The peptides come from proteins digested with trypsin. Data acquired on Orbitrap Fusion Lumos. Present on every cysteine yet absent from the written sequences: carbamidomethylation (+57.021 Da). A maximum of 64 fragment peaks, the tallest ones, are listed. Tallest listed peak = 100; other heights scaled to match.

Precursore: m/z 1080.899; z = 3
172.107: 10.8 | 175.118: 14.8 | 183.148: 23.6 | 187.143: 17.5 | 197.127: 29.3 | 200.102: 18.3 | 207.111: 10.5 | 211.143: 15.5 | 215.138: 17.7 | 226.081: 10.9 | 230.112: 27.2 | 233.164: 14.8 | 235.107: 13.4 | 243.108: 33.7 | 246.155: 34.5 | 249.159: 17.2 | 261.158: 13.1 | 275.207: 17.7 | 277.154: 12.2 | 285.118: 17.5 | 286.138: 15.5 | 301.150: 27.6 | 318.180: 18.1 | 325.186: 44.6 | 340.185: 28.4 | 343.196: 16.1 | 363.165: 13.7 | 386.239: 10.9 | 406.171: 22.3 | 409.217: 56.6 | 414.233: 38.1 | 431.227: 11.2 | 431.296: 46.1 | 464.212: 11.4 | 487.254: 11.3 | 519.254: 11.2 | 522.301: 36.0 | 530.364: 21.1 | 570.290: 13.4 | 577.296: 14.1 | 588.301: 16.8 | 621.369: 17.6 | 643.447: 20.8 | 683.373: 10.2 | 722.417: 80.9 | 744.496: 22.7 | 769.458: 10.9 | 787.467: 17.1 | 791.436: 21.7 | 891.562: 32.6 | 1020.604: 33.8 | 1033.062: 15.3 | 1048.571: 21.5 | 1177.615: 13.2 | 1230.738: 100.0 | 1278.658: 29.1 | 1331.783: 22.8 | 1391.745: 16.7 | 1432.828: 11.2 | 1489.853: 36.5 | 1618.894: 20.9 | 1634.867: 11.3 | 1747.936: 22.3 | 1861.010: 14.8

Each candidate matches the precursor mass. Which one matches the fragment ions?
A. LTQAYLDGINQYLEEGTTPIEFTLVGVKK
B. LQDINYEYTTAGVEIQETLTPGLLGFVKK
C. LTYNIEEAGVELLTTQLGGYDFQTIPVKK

Choice A (LTQAYLDGINQYLEEGTTPIEFTLVGVKK).

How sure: 99%
Fragment assignments:
* 172.107 = int(QA-CO)
* 183.148 = int(PI-CO)
* 187.143 = a2
* 197.127 = b2-H2O
* 200.102 = int(QA)
* 207.111 = int(AY-CO)
* 211.143 = int(PI)
* 215.138 = b2
* 230.112 = int(TQ)
* 235.107 = int(AY)
* 243.108 = int(NQ)
* 249.159 = int(YL-CO)
* 275.207 = y2
* 277.154 = int(YL)
* 286.138 = int(LDG)
* 301.150 = int(TQA)
* 325.186 = b3-H2O
* 340.185 = int(PIE)
* 343.196 = b3
* 363.165 = int(QAY)
* 386.239 = a4
* 406.171 = int(NQY)
* 414.233 = b4
* 431.296 = y4
* 464.212 = int(TQAY)
* 487.254 = int(PIEF)
* 519.254 = int(INQY)
* 530.364 = y5
* 577.296 = b5
* 588.301 = int(PIEFT)
* 643.447 = y6
* 744.496 = y7
* 891.562 = y8
* 1020.604 = y9
* 1230.738 = y11
* 1331.783 = y12
* 1432.828 = y13
* 1489.853 = y14
* 1618.894 = y15
* 1747.936 = y16
* 1861.010 = y17